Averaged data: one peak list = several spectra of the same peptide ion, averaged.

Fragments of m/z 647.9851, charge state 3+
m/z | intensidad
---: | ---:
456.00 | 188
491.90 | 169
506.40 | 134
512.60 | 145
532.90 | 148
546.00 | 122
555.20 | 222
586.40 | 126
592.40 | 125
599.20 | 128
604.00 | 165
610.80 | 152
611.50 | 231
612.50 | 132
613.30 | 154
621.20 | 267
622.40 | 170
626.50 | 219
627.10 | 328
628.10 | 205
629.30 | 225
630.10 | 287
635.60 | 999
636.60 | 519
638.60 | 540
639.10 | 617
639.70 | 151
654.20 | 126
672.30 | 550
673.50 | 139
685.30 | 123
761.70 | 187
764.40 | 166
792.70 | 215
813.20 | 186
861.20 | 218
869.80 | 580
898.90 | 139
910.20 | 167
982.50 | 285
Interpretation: VSVESAVSC(cam)LGGNAM(ox)FLGK
Assignment confidence: 90%
Elemental formula: C82H136N22O28S2 | Theoretical neutral mass: 1940.9336 Da | Matched intensity: 31% | Order not shown by the fragments: V1-E4, S5-A6, G11-L17, G18-K19
Fragment annotation: y9(2+) = 456.00, y10(2+) = 512.60, y11(2+) = 592.40, y12(2+) = 635.60, y13(2+) = 685.30, y15(2+) = 764.40, b7 = 672.30, b17(2+) = 869.80, b6-H2O = 555.20

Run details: The sample is from Schizosaccharomyces pombe. Fragmentation by CID. Fragments were measured at unit resolution, so match them within 0.5 m/z.